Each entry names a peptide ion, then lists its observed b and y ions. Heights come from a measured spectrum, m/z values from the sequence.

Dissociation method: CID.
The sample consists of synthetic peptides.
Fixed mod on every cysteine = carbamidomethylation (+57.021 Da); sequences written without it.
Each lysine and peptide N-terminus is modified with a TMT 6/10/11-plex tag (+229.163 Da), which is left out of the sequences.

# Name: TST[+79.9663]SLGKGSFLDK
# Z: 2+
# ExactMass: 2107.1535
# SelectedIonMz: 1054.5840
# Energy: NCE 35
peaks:
(331.218 0.020) "b1"
(376.276 0.820) "y1"
(418.250 0.020) "b2"
(491.303 0.090) "y2"
(599.264 0.030) "b3"
(604.387 0.070) "y3"
(607.333 0.020) "b7(2+)"
(626.887 0.010) "y7(2+)"
(635.844 0.010) "b8(2+)"
(655.398 0.030) "y8(2+)"
(679.360 0.010) "b9(2+)"
(686.296 0.020) "b4"
(711.940 0.070) "y9(2+)"
(751.455 0.100) "y4"
(752.894 0.040) "b10(2+)"
(755.456 0.160) "y10(2+)"
(799.380 0.080) "b5"
(809.436 0.220) "b11(2+)"
(838.487 0.090) "y5"
(845.963 0.020) "y11(2+)"
(856.401 0.040) "b6"
(866.950 1.000) "b12(2+)"
(889.479 0.100) "y12(2+)"
(895.509 0.330) "y6"
(1213.659 0.150) "b7"
(1252.767 0.080) "y7"
(1270.681 0.040) "b8"
(1309.788 0.260) "y8"
(1357.713 0.010) "b9"
(1422.872 0.100) "y9"
(1509.904 0.440) "y10"
(1617.865 0.110) "b11"
(1732.892 0.480) "b12"
(1777.950 0.010) "y12"
END

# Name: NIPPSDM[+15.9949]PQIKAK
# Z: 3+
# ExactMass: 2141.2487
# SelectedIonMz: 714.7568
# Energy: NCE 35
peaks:
(344.213 0.300) "b1"
(376.276 0.100) "y1"
(457.297 0.600) "b2"
(571.887 0.300) "y6(2+)"
(645.404 0.500) "y7(2+)"
(804.571 0.100) "y3"
(843.487 1.000) "y11(2+)"
(853.462 0.400) "b6"
(900.029 0.200) "y12(2+)"
END

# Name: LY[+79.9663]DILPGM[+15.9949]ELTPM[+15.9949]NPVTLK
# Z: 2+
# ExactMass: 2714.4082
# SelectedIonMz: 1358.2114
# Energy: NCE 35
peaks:
(489.360 0.030) "y2"
(586.284 0.020) "b2"
(590.407 0.070) "y3"
(701.311 0.400) "b3"
(786.529 0.190) "y5"
(814.395 0.340) "b4"
(894.975 0.040) "y14(2+)"
(900.572 0.070) "y6"
(927.479 1.000) "b5"
(1008.060 0.010) "y16(2+)"
(1024.532 0.030) "b6"
(1047.607 0.030) "y7"
(1081.553 0.090) "b7"
(1144.660 0.490) "y8"
(1187.088 0.020) "y18(2+)"
(1228.589 0.070) "b8"
(1245.707 0.210) "y9"
(1470.715 0.130) "b10"
(1487.834 0.030) "y11"
(1571.763 0.040) "b11"
(1634.870 0.020) "y12"
(1691.891 0.030) "y13"
(1788.944 0.500) "y14"
(1815.851 0.020) "b13"
(1902.028 0.070) "y15"
(1929.894 0.040) "b14"
END

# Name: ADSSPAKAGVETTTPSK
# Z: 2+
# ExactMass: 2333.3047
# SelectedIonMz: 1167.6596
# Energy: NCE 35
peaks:
(376.276 0.070) "y1"
(416.234 0.140) "b2"
(463.308 0.020) "y2"
(503.266 0.030) "b3"
(560.361 0.450) "y3"
(590.298 0.060) "b4"
(622.356 0.010) "b9(2+)"
(661.408 0.100) "y4"
(736.411 0.030) "b11(2+)"
(758.388 0.020) "b6"
(762.456 0.060) "y5"
(786.935 0.010) "b12(2+)"
(788.969 0.020) "y11(2+)"
(837.459 0.020) "b13(2+)"
(863.504 0.180) "y6"
(873.014 0.270) "y13(2+)"
(887.983 0.050) "b14(2+)"
(916.530 0.080) "y14(2+)"
(936.509 0.010) "b15(2+)"
(960.046 1.000) "y15(2+)"
(980.025 0.020) "b16(2+)"
(992.546 0.150) "y7"
(1017.560 0.090) "y16(2+)"
(1091.615 0.040) "y8"
(1115.646 0.280) "b7"
(1148.636 0.190) "y9"
(1186.683 0.140) "b8"
(1219.673 0.200) "y10"
(1243.705 0.050) "b9"
(1342.773 0.130) "b10"
(1471.816 0.170) "b11"
(1572.863 0.040) "b12"
(1576.931 0.050) "y11"
(1647.968 0.010) "y12"
(1673.911 0.050) "b13"
(1745.021 0.100) "y13"
(1774.959 0.130) "b14"
(1832.053 0.020) "y14"
(1919.085 0.120) "y15"
(1959.043 0.020) "b16"
END